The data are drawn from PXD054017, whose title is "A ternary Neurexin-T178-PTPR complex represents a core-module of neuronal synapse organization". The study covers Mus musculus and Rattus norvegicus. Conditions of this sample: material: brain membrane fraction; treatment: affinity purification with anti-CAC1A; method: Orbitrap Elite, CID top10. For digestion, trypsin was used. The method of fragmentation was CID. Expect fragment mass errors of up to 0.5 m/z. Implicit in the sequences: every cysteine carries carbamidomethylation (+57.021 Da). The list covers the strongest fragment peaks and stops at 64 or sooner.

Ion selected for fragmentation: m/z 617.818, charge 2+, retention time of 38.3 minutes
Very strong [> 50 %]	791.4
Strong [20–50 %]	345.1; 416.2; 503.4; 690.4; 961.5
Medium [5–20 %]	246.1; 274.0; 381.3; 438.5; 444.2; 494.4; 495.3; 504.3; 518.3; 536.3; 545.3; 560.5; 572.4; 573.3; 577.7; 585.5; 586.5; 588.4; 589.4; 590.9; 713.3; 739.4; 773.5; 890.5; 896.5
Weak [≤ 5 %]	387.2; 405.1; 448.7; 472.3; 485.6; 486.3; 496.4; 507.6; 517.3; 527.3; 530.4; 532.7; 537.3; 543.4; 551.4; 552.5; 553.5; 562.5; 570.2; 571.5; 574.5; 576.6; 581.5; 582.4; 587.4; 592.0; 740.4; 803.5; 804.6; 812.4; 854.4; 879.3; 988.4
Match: MAAAVCKAGISR [probable]
Chemical formula: C50H91N17O15S2
Monoisotopic mass: 1233.6322 Da
Share of listed intensity explained: 48%
Cleavages seen: 5 of 11
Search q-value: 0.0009
Measured neutral mass: 1233.621 Da
Peak identities:
246.1 a(3)
274.0 b(3)
345.1 b(4)
416.2 a(5)
444.2 b(5)
503.4 y(5)
504.3 y(5) isotope
773.5 y(7)-H2O
791.4 y(7)
803.5 b(8)
890.5 y(8)
961.5 y(9)